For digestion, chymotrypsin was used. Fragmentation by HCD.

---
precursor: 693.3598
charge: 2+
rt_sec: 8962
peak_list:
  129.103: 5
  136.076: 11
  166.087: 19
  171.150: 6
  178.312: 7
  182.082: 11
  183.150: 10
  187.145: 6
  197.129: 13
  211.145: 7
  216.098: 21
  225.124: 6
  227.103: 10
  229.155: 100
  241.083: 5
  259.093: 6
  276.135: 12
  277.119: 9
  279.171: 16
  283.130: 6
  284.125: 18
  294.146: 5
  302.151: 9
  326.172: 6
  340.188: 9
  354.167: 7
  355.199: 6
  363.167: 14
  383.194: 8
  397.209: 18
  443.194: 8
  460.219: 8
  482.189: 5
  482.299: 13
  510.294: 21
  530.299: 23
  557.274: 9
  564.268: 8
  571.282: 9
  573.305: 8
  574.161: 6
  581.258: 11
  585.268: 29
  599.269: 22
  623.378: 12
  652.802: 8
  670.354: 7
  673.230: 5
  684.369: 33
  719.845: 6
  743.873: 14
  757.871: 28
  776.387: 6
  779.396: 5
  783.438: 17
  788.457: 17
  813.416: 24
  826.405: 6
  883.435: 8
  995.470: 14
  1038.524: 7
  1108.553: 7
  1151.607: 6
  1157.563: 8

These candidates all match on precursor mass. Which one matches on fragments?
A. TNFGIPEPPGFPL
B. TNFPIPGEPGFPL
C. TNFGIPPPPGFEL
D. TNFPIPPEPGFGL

Option B. Number of matched b and y ions: 5 for A, 9 for B, 2 for C and 6 for D.

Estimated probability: 99%
What each peak is: 229.155 -> y2, 530.299 -> y5, 813.416 -> y8, 216.098 -> b2, 363.167 -> b3, 460.219 -> b4, 573.305 -> b5, 670.354 -> b6, 1157.563 -> b11, 211.145 -> y2-H2O, 443.194 -> b4-NH3, 284.125 -> internal PGE, 302.151 -> internal PGF, 397.209 -> internal IPGE, 585.268 -> internal PGEPGF